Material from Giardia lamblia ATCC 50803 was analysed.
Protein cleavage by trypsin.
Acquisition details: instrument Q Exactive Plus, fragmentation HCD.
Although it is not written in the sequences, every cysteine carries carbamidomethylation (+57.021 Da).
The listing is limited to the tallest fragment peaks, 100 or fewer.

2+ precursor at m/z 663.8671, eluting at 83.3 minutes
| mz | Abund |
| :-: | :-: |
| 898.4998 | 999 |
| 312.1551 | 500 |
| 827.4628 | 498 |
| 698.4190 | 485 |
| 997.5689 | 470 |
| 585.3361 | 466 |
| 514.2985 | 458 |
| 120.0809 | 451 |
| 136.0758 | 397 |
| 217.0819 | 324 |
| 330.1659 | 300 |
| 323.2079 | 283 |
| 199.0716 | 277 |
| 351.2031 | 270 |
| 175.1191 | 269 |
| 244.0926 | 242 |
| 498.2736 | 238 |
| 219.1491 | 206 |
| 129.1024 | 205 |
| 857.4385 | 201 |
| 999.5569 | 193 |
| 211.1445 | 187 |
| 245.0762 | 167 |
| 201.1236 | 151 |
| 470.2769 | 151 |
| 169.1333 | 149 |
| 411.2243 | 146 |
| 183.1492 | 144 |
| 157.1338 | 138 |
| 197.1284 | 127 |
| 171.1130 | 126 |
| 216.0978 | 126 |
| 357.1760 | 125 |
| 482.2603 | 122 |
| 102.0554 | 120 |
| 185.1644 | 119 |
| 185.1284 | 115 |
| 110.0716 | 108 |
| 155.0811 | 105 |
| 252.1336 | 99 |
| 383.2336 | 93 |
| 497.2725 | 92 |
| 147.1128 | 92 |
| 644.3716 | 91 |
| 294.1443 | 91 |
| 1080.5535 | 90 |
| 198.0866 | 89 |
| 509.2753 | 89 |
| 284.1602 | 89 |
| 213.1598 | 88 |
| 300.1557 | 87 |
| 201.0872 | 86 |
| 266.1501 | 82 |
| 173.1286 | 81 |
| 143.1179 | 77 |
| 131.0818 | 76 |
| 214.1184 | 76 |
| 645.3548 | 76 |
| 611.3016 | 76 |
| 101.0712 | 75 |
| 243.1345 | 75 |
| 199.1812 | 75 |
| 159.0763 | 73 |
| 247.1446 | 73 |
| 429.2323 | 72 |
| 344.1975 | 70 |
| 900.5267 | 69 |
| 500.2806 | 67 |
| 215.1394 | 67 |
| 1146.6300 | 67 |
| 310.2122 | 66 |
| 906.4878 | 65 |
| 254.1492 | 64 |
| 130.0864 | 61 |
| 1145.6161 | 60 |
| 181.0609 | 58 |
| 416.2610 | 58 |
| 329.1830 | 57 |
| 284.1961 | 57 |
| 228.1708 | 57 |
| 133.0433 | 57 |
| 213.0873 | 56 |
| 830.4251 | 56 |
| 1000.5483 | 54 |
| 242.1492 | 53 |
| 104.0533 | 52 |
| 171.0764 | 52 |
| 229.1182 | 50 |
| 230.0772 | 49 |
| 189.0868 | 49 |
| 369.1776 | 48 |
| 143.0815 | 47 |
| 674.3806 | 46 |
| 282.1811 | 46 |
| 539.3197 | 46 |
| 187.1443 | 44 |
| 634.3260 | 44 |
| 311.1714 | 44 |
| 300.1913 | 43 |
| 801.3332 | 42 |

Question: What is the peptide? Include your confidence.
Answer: ESIVAELAPLER
Confidence: almost certain
Other candidates: none

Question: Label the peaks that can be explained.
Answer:
898.50  y8
312.16  b3-18
827.46  y7
698.42  y6
997.57  y9
585.34  y5
514.30  y4
217.08  b2
330.17  b3
199.07  b2-18
175.12  y1
211.14  int. PL
201.12  int. SI
411.22  b4-18
183.15  int. PL-28
157.13  int. LA-28
171.11  int. VA
482.26  b5-18
102.06  a1
185.16  int. IV-28
185.13  int. LA
497.27  y4-17
213.16  int. IV
300.16  int. VAE
201.09  int. AE
173.13  int. SI-28
143.12  int. VA-28
611.30  b6-18
243.13  int. EL
429.23  b4
215.14  int. EL-28
284.20  int. IVA
189.09  a2
282.18  int. LAP
300.19  int. SIV